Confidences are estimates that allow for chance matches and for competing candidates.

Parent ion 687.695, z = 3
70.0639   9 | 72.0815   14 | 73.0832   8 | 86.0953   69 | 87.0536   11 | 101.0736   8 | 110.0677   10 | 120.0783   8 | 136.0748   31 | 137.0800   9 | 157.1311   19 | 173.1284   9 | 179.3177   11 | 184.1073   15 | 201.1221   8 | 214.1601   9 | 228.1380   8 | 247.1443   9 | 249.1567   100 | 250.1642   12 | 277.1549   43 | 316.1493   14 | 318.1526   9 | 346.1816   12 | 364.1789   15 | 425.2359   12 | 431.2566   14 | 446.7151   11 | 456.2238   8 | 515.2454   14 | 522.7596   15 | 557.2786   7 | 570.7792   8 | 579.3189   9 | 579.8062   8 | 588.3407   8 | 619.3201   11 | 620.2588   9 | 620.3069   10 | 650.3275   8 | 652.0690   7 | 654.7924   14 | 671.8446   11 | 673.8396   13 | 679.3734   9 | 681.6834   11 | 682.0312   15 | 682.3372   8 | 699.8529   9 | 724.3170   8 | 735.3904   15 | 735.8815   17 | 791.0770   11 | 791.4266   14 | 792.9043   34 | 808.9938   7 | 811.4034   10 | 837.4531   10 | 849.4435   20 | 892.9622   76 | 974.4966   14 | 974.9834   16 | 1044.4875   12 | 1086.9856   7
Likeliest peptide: LYSLDAGAIIHALCFSPNR 0.90
Formula: C93H145N25O26S | Intensity explained: 53% | Bonds covered: 7 of 18 | Observed mass: 2060.063 Da | Stretches of unproven order: A6-I10, H11-C14, F15-R19
Peak labels:
70.0639: imm P
86.0953: imm L/I
120.0783: imm F
136.0748: imm Y
137.0800: imm Y M+1
173.1284: int(SL-CO)
201.1221: int(SL)
249.1567: a2
277.1549: b2
316.1493: int(SLD)
346.1816: b3-H2O
456.2238: y4-NH3
522.7596: y9^2
570.7792: y10-NH3^2
620.3069: y5
681.6834: precursor-H2O^3
735.3904: y14^2
792.9043: y15^2
849.4435: y16^2
892.9622: y17^2
974.4966: y18^2

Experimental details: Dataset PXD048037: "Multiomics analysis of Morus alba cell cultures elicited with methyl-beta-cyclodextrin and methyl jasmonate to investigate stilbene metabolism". The biological material was derived from Morus alba. Sample details: material: suspension culture cells; extract: total protein, phenol extraction, tryptic digest; time: 48 h. Digestion of the proteins employed trypsin. Mass spectrometer: 6550 iFunnel Q-TOF LC/MS. Fragmentation method: CID.